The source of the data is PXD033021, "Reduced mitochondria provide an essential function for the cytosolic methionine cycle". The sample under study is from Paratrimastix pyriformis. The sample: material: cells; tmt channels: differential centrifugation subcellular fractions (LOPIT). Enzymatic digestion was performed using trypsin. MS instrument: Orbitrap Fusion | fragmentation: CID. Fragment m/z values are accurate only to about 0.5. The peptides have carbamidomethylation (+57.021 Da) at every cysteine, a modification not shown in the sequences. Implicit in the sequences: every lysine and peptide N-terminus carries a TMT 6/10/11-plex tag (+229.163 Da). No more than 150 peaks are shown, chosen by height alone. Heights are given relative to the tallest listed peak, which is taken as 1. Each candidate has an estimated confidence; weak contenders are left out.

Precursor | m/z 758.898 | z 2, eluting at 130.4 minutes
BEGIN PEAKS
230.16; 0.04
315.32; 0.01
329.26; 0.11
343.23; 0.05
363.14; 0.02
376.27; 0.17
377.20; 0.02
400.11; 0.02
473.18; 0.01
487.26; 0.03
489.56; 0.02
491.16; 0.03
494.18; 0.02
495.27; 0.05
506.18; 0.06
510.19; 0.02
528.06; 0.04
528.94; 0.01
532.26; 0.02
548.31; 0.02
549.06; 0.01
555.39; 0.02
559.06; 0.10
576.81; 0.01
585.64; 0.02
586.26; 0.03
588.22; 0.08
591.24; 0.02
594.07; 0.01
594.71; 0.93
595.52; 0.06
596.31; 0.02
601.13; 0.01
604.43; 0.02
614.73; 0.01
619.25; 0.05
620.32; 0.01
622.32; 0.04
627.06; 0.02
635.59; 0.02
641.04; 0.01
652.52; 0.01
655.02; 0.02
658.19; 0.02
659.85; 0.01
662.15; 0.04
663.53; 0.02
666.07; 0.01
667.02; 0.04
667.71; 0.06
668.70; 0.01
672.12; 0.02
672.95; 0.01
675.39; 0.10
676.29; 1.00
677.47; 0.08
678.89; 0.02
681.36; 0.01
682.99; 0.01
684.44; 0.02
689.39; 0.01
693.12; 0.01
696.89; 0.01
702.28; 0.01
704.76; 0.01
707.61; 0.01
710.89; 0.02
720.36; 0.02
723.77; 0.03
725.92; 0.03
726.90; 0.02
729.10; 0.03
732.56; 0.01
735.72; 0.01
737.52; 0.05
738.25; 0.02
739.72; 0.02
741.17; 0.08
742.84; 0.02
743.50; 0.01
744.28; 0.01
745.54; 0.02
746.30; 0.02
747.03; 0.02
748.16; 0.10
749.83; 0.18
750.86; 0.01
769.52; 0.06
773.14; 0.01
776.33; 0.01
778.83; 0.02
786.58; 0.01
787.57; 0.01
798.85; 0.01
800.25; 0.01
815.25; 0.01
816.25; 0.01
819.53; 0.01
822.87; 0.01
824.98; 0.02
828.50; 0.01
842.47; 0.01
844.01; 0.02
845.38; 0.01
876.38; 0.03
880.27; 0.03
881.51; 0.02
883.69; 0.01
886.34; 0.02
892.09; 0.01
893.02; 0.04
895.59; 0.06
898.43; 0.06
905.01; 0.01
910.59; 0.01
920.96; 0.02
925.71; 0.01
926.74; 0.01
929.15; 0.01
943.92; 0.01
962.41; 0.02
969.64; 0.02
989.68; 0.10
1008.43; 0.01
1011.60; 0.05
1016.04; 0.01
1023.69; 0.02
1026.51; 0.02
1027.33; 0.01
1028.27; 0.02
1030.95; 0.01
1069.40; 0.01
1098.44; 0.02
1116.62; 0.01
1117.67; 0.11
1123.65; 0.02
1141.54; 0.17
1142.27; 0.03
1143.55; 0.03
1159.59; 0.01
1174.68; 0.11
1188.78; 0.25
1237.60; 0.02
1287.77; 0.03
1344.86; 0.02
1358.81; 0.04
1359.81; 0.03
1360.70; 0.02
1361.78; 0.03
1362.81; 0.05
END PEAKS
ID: GSLTSSGGLQAYF
Certainty: 0.90
Molecular formula: C65[13C]4H106N15[15N]O22
Matched intensity: 14%
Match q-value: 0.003
Protein: HECT E3 ubiquitin ligase (PAPYR_11101, A0ABQ8U8Q8)
Residues: 1354-1366
Protein's organism: Paratrimastix pyriformis
Neutral mass: 1515.781 Da
Specificity: one end was not made by the enzyme
Order taken from the database: G1-S2, T4-S5, S6-L9, Y12-F13
Identified fragments: y2+ = 329.26; y3+ = 400.11; y11+ = 1143.55; b3+ = 487.26; b5+ = 675.39; b9+ = 989.68; b10+ = 1117.67; b11+ = 1188.78; precursor-H2O++ = 749.83